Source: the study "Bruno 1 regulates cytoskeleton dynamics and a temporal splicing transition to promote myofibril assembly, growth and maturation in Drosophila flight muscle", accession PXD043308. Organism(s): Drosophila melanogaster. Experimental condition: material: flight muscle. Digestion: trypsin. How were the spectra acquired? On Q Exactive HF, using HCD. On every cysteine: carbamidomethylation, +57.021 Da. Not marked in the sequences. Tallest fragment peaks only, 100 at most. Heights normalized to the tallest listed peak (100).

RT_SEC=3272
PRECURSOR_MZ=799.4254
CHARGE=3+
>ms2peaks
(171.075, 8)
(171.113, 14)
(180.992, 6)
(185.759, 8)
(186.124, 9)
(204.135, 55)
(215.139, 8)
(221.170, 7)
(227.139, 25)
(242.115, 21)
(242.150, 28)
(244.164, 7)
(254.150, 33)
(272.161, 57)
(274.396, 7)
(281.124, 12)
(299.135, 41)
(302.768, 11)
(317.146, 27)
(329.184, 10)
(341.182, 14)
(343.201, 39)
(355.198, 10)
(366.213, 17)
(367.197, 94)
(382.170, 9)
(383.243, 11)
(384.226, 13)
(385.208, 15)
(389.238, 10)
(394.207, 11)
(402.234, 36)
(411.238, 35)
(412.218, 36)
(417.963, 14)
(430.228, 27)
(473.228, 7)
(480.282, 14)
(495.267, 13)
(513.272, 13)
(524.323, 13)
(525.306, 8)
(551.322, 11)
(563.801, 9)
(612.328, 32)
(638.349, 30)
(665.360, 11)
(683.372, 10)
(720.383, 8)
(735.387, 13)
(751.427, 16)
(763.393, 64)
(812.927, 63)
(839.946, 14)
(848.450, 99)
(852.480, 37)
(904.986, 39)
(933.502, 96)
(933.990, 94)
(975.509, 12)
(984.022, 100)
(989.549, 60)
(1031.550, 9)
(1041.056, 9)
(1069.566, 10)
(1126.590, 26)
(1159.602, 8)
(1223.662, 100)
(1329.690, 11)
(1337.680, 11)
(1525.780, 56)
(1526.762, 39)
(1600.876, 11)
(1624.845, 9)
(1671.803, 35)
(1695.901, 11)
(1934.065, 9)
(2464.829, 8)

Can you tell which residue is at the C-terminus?
K, lysine.

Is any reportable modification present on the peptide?
No reportable modification.

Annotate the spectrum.
204.135 (y2), 367.197 (y3), 480.282 (y4), 551.322 (y5), 638.349 (y6), 751.427 (y7), 852.480 (y8), 989.549 (y9), 495.267 (y9++), 1126.590 (y10), 563.801 (y10++), 1223.662 (y11), 612.328 (y11++), 1337.680 (y12), 1525.780 (y14), 763.393 (y14++), 1624.845 (y15), 812.927 (y15++), 1695.901 (y16), 848.450 (y16++), 904.986 (y17++), 933.502 (y18++), 984.022 (y19++), 317.146 (b4), 430.228 (b5), 186.124 (y2-H2O), 839.946 (y16-NH3++), 975.509 (y19-NH3++), 1031.550 (y20-H2O++), 242.115 (b3-H2O), 299.135 (b4-H2O), 412.218 (b5-H2O), 513.272 (b6-H2O), 683.372 (b8-H2O), 1526.762 (b16-H2O), 402.234 (a5), 171.113 (internal GL), 215.139 (internal LT), 242.150 (internal GLA), 254.150 (internal TGL-H2O), 272.161 (internal TGL), 329.184 (internal GLTG), 473.228 (internal PHHT)

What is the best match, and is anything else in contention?
ASTGLTGLAVSTNPHHTLSALYGK
Posterior probability: 0.99

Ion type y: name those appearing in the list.
y2, y3, y4, y5, y6, y7, y8, y9, y10, y11, y12, y14, y15, y16, y17, y18 and y19.

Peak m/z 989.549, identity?
That's y9 at m/z 989.549, in other words the last 9 residues (HTLSALYGK), charge 1+.